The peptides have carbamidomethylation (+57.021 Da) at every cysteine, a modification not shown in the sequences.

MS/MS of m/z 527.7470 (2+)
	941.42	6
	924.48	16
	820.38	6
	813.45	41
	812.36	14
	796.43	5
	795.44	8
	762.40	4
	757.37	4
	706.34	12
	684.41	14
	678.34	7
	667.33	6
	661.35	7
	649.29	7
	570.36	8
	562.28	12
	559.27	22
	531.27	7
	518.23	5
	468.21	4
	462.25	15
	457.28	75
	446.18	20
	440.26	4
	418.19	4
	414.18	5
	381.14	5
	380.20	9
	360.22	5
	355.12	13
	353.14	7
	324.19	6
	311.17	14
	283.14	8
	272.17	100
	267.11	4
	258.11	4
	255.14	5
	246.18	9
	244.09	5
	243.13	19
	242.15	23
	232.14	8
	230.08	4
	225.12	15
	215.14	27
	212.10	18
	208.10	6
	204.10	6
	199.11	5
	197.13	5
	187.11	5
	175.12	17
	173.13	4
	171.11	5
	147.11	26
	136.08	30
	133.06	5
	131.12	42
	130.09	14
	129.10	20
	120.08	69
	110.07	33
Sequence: LEYFDDPR (prob. 0.90); alternatively IEYFDDPR (prob. 0.10)
Mass alone cannot separate the I and L versions.
Monoisotopic mass: 1053.4767 Da | Backbone bonds with an ion: 5 of 7 | Order not shown by the fragments: F4-D6
Fragment ions (top candidate):
  120.08 imm(F)
  136.08 imm(Y)
  175.12 y1
  215.14 a2
  225.12 b2-H2O
  243.13 b2
  255.14 y2-NH3
  272.17 y2
  649.29 y5
  812.36 y6
  941.42 y7
Likely also present: LQENLPNVK (2+), giving y1 147.11, b2 242.15, y2 246.18, y3 360.22, y4 457.28, y5 570.36, y6 684.41

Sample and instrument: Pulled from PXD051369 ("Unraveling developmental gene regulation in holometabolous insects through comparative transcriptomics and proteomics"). The sample originates from Bombyx mori. Conditions of this sample: material: whole animal; time: egg, freshly laid (white); stage: egg. The protease here was trypsin. Peptides were fragmented with HCD and the spectra were recorded on Orbitrap Exploris 480.